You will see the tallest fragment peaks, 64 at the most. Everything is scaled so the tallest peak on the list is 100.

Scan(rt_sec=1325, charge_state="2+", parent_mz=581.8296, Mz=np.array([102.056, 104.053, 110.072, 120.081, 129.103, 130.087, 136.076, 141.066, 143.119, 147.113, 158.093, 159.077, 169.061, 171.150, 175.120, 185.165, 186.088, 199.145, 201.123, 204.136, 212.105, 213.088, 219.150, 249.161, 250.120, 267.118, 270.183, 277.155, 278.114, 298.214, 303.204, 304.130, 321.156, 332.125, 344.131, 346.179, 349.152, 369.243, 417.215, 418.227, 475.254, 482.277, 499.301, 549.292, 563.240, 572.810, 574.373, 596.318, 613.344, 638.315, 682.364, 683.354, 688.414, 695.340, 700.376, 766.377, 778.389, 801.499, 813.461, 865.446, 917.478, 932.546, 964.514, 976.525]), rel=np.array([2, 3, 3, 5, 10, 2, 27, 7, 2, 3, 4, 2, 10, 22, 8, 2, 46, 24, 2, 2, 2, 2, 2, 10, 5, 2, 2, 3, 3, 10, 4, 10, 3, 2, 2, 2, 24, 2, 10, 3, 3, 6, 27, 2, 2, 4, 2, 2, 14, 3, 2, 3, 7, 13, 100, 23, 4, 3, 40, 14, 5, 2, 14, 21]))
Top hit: VVVVAGYGDVGK, near certain, 99%
Mods: none | Chemical formula: C53H87N13O16 | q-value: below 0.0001 | Protein match: Adenosylhomocysteinase (ahcY, Q72EH1) | Residues the ladder does not order: G8-D9
Matched peaks: 129.103 y1-H2O; 130.087 y1-NH3; 136.076 imm. Y; 147.113 y1; 171.150 a2; 199.145 b2; 204.136 y2; 270.183 VVA internal; 278.114 GYG internal; 298.214 b3; 303.204 y3; 349.152 AGYG internal; 475.254 y5; 638.315 y6; 695.340 y7; 766.377 y8; 865.446 y9; 964.514 y10

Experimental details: Species in the dataset: Nitratidesulfovibrio vulgaris str. Hildenborough and Methanococcus maripaludis S2. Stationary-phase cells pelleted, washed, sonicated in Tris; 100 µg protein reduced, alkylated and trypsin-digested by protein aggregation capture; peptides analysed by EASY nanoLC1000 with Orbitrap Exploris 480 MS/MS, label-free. The sample: material: whole cells; medium: CCMA medium, anaerobic, 37 °C; time: stationary phase. Protease: trypsin. How were the spectra acquired? On Orbitrap Exploris 480, using HCD.